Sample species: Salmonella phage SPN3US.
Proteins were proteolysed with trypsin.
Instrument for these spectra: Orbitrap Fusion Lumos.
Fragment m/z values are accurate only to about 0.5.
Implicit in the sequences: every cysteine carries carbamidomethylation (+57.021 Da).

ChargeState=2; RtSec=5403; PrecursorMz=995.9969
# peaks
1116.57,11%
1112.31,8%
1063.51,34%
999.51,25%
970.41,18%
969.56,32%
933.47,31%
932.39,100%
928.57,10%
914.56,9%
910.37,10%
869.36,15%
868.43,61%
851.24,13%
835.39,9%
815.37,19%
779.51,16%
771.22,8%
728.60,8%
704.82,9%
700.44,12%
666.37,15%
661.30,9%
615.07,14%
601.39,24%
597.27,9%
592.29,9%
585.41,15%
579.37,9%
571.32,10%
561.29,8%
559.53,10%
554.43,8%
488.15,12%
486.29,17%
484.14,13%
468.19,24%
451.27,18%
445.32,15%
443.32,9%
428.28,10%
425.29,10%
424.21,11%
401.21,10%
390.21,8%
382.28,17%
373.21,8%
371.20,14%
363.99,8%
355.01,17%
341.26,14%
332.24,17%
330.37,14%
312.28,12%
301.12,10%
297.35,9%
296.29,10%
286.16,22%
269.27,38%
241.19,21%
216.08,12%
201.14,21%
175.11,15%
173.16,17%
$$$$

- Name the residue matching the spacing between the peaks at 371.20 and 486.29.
  Subtraction gives 115.09, which matches the residue mass of aspartate (D) (115.03).

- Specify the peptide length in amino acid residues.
  18 amino acid residues.

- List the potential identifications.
    LSLGDLDTLMPQDM[Oxidation]INAK [0.99]

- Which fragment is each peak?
  173.16: a2; 201.14: b2; 286.16: a3; 296.29: b3-H2O; 332.24: y3; 371.20: b4; 428.28: y4-NH3; 445.32: y4; 468.19: b5-H2O; 486.29: b5; 571.32: a6; 592.29: y5; 815.37: b8; 835.39: y7; 928.57: b9; 932.39: y8; 933.47: y8+i; 1063.51: y9

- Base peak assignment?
  The identity of the m/z 932.39 peak is y8: the last 8 residues (PQDMINAK), charge 1+.

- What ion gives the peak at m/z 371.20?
  At m/z 371.20: b4, corresponding to the first 4 residues (LSLG), charge 1+.